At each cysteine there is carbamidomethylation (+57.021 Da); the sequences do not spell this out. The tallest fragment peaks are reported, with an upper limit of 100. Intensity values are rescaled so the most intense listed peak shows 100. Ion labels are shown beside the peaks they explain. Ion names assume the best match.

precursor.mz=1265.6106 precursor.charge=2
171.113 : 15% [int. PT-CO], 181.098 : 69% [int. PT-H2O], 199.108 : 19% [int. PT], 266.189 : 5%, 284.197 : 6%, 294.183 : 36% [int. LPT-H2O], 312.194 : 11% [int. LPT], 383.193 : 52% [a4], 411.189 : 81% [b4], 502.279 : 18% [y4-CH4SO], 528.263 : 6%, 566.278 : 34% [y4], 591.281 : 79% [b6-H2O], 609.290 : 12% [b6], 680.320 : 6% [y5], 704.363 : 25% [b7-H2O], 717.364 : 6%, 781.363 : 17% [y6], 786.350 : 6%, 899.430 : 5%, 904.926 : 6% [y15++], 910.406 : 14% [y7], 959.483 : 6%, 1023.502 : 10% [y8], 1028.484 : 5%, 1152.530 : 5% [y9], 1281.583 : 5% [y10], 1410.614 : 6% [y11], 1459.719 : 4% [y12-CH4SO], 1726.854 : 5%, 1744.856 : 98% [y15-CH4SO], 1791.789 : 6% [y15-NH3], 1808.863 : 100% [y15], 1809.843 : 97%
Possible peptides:
1. [-17.0265]-QADLPTIPSTLEEELETNPFM[+15.9949]R: 0.99
Modifications: cyclisation to pyroglutamate on the N-terminus and oxidation on M21
Calculated monoisotopic mass: 2529.1945 Da
Explained intensity: 83%
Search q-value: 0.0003
Observed mass: 2529.207 Da

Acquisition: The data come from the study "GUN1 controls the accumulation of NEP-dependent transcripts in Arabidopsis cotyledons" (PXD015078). The sample was obtained from Arabidopsis thaliana. Experimental condition: strain: Col-0; genotype: wild type; material: seedlings (cotyledons); treatment: lincomycin; time: 6 days after sowing; extract: soluble protein fraction. The sample was digested using trypsin. The mass spectrometer was Q Exactive.